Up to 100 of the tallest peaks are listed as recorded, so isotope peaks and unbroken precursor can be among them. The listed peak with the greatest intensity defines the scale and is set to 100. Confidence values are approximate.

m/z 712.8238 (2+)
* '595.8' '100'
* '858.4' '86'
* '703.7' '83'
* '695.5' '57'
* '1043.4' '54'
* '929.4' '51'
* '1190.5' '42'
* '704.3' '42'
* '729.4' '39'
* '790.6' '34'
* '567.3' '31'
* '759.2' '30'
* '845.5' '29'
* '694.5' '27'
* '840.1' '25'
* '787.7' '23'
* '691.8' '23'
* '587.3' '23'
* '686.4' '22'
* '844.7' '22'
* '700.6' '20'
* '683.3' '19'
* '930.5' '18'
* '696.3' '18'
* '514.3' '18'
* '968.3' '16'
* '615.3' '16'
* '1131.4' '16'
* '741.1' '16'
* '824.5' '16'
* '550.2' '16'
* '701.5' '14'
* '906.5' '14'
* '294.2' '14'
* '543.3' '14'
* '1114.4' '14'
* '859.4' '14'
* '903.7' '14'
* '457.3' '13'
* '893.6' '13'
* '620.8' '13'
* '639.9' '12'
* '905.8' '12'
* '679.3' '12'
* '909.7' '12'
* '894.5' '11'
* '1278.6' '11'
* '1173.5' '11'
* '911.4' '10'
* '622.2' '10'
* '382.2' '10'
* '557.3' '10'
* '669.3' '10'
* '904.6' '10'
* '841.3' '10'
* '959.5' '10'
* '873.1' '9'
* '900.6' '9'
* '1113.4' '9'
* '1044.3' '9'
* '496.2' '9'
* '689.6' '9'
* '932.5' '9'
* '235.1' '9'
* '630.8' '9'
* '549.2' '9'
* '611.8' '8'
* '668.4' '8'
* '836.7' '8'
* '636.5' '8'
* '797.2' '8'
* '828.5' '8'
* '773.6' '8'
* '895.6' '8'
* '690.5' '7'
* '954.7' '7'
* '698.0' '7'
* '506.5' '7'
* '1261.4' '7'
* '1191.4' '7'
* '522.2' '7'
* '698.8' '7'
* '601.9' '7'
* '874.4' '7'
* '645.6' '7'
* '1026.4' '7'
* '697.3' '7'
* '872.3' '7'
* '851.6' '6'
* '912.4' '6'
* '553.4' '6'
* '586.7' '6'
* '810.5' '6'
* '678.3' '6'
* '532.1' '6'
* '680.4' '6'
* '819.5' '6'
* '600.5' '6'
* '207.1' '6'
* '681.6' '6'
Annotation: 207.1 (a2), 235.1 (b2), 294.2 (y2), 382.2 (b3), 457.3 (y3), 496.2 (b4), 514.3 (y4), 522.2 (y9++), 549.2 (b5-H2O), 550.2 (b5-NH3), 567.3 (b5), 595.8 (y10++), 615.3 (y5), 669.3 (y11++), 678.3 (b6-H2O), 679.3 (b6-NH3), 680.4 (b6-NH3 isotope), 703.7 (parent-H2O++), 729.4 (y6), 810.5 (b7), 858.4 (y7), 859.4 (y7 isotope), 911.4 (b8), 929.4 (y8), 930.5 (y8 isotope), 968.3 (b9), 1026.4 (y9-NH3), 1043.4 (y9), 1044.3 (y9 isotope), 1113.4 (b10-H2O), 1114.4 (b10-NH3), 1131.4 (b10), 1173.5 (y10-NH3), 1190.5 (y10), 1191.4 (y10 isotope), 1261.4 (b11-NH3), 1278.6 (b11)
Sequence: SFFNAENTGYFK
Est. probability: 90%
Theoretical neutral mass: 1423.6408 Da | Precursor mass error: -5.5 ppm | Matched intensity: 48% | Protein match: ER membrane protein complex subunit 3 (CGI_10028692, K1QVS1) | Protein positions: 76-87 | Taxon: Magallana gigas

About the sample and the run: Organism(s): Magallana gigas. Protease: trypsin. The fragment scans are low resolution (about ±0.5 m/z).